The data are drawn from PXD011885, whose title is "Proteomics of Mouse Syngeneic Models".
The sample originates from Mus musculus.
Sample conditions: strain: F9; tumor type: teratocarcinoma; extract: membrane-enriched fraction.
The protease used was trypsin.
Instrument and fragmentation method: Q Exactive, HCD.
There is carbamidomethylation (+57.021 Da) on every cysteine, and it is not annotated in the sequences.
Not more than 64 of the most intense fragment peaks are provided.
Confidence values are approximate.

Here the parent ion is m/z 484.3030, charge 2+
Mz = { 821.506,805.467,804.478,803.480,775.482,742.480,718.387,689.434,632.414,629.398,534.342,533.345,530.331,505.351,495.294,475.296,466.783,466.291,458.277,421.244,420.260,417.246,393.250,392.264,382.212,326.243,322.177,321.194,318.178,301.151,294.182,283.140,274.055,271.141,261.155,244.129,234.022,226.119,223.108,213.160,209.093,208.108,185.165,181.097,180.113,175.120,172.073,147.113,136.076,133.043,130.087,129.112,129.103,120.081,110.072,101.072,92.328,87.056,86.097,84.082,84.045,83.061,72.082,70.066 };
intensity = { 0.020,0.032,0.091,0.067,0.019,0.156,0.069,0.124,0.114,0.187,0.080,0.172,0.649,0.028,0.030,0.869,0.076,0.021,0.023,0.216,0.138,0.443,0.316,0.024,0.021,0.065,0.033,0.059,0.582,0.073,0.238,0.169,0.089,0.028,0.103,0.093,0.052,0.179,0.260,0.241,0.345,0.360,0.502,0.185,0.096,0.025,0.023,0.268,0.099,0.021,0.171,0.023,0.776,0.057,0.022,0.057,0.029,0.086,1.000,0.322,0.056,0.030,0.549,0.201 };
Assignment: QPLVLVGNK
Confidence: 0.99
Molecular formula: C44H78N12O12
Precursor mass error: +5.4 ppm
Share of listed intensity explained: 81%
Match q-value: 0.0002
Protein match: GTPase ERas (Eras, Q7TN89)
Protein positions: 144-152
Taxon: Mus musculus
Order not shown by the fragments: Q1-P2
Peak assignments:
  147.113 y1
  261.155 y2
  318.178 y3
  417.246 y4
  530.331 y5
  629.398 y6
  742.480 y7
  226.119 b2
  129.103 y1-H2O
  130.087 y1-NH3
  244.129 y2-NH3
  301.151 y3-NH3
  208.108 b2-H2O
  209.093 b2-NH3
  321.194 b3-H2O
  322.177 b3-NH3
  420.260 b4-H2O
  421.244 b4-NH3
  533.345 b5-H2O
  632.414 b6-H2O
  689.434 b7-H2O
  803.480 b8-H2O
  101.072 a1
  475.296 prec-H2O²⁺
  172.073 int GN
  185.165 int LV-CO
  213.160 int LV
  271.141 int VGN
  326.243 int LVL
  70.066 Imm-P
  72.082 Imm-V
  84.045 Imm-Q-NH3
  84.082 Imm-K-NH3
  86.097 Imm-L/I
  87.056 Imm-N